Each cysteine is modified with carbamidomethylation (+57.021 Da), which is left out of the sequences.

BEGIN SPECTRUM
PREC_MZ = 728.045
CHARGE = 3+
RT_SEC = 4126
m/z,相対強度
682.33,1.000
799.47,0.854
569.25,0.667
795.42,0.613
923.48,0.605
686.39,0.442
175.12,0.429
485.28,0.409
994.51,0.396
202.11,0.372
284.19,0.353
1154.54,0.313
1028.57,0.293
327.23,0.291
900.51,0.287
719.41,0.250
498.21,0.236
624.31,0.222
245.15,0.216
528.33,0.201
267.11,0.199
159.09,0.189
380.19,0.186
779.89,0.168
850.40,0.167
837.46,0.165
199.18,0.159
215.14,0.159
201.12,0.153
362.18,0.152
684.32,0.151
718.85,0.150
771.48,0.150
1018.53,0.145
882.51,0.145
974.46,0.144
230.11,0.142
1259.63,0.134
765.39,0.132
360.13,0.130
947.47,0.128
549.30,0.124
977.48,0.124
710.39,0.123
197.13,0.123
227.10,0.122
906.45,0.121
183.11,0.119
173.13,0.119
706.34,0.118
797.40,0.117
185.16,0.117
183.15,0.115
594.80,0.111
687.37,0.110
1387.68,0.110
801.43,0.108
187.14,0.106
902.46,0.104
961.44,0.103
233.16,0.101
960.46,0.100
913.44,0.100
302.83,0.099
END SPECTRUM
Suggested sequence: TVRDTLITQCAQILACYR
Confidence: 0.99
Molecular formula: C92H156N28O29S2
Calculated mass: 2181.1034 Da
Intensity explained: 54%
Bond coverage: 13 of 17
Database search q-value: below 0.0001
Observed mass: 2181.113 Da
Order not shown by the fragments: T1-V2, D4-L6, C16-Y17
What each peak is: a2 = 173.13, y1 = 175.12, b2-H2O = 183.11, internal TL-CO = 187.14, internal TL-H2O = 197.13, b2 = 201.12, internal TL = 215.14, internal TQ = 230.11, internal QCA = 360.13, y3 = 498.21, y4 = 569.25, b10^2 = 594.80, y5 = 682.33, b6 = 686.39, y6 = 795.42, b7 = 799.47, b8 = 900.51, y7-NH3 = 906.45, y15^2 = 913.44, y7 = 923.48, y8-NH3 = 977.48, y8 = 994.51, b9 = 1028.57, y9 = 1154.54, b11 = 1259.63

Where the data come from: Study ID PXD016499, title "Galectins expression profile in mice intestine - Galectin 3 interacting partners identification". This one is from Mus musculus. The sample: strain: C57BL/6; material: jejunum enterocytes. Proteins were digested with trypsin. The fragmentation method was HCD.